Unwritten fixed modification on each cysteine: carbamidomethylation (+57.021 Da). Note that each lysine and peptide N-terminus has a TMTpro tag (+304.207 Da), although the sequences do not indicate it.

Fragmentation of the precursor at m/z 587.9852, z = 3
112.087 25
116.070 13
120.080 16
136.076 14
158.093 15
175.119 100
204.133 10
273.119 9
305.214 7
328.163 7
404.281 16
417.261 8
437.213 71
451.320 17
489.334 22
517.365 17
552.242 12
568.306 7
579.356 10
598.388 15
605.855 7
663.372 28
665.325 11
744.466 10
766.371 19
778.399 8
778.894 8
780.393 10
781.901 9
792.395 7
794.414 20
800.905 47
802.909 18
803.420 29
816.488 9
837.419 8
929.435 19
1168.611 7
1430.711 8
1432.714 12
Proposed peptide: AISTRYTLDFDR (prob. 0.99)
Modified residues: only the fixed ones
Calculated monoisotopic mass: 1760.9382 Da
Precursor error: -2.5 ppm
Intensity explained: 58%
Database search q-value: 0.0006
Measured neutral mass: 1760.934 Da
Order not shown by the fragments: A1-I2, S3-R5, F10-D11
Peaks accounted for: 112.087 (Imm-R-NH3); 120.080 (Imm-F); 136.076 (Imm-Y); 158.093 (y1-NH3); 175.119 (y1); 273.119 (y2-NH3); 305.214 (tag ion); 417.261 (b5^2); 437.213 (y3); 489.334 (b2); 552.242 (y4); 605.855 (b8^2); 663.372 (b9^2); 665.325 (y5); 766.371 (y6); 794.414 (b11^2); 816.488 (b5-NH3); 929.435 (y7)

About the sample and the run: The sample material stems from Homo sapiens. The peptides result from digestion with trypsin. The instrument in this experiment was Orbitrap Astral; ions were fragmented by HCD.